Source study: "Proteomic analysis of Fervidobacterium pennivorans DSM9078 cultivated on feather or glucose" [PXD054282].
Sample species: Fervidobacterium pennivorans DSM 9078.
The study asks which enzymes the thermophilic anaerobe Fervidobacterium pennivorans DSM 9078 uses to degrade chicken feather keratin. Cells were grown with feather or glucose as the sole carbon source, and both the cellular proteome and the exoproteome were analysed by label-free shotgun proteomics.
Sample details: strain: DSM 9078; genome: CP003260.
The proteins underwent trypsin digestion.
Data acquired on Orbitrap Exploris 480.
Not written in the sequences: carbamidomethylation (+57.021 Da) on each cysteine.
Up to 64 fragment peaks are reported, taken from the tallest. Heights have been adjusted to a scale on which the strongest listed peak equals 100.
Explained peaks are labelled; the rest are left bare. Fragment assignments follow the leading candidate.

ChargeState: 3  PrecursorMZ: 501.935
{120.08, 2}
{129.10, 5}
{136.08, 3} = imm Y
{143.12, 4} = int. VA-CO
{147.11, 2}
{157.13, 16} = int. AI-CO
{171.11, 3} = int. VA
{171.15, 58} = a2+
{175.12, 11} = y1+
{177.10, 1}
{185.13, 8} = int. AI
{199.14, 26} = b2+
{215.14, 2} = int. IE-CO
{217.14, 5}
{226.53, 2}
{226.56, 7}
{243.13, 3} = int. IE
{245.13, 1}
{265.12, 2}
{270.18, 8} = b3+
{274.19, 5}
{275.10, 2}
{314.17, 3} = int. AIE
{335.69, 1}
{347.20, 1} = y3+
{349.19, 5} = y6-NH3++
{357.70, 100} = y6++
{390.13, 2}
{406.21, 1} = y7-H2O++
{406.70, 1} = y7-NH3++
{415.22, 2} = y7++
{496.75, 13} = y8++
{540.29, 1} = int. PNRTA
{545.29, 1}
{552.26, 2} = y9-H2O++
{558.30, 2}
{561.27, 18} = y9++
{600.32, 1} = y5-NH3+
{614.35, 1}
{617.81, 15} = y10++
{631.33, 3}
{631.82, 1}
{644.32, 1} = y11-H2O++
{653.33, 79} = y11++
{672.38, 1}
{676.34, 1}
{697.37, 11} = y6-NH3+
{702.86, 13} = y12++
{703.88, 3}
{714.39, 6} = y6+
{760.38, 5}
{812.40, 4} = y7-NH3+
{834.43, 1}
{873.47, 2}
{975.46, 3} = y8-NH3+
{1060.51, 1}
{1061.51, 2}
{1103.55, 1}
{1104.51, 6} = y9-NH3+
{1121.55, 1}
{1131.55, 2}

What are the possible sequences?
{"VVAIEYDPNRTAR": "99%"}

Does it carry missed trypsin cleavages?
Yes, 1: after R10.

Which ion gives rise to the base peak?
m/z 357.70 = y6++; the last 6 residues (PNRTAR), charge 2+.